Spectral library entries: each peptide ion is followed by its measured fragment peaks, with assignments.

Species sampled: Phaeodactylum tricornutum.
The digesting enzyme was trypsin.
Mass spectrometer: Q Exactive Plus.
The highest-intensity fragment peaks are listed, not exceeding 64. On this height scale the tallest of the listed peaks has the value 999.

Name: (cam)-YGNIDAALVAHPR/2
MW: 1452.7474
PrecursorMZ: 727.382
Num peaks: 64
101.071 221
102.055 163
110.071 353 immonium H
113.070 93
120.080 720
129.102 651
130.086 178
131.081 103
136.075 593 immonium Y
141.065 88
143.117 154 int. VA-CO
147.112 211
148.075 118
155.081 102
158.092 119 y1-NH3
159.076 96
159.091 98
167.044 126
169.096 92
171.112 96 int. VA
173.128 165
175.119 523 y1
185.091 122
185.165 117
187.107 90
193.096 999 a1
198.087 111
200.102 98
200.139 168 int. NI-CO
201.122 280 int. ID-CO
204.133 94
205.096 94
228.133 108 int. NI
229.117 83 int. ID
272.171 273 y2
278.112 305 b2
278.149 199
347.134 122
387.161 101
392.154 376 b3
409.229 122 y3
480.269 183 y4
505.237 129 b4
579.338 169 y5
620.264 93 b5
671.557 116
692.421 197 y6
762.338 87 b7
763.455 262 y7
778.359 89
834.496 329 y8
835.486 130
876.426 87
904.477 102
949.518 457 y9
950.539 178
959.525 83
960.528 98
1017.556 127
1040.480 93
1062.588 143 y10
1147.611 108
1176.630 142 y11
1233.659 180 y12
Conf.: 0.90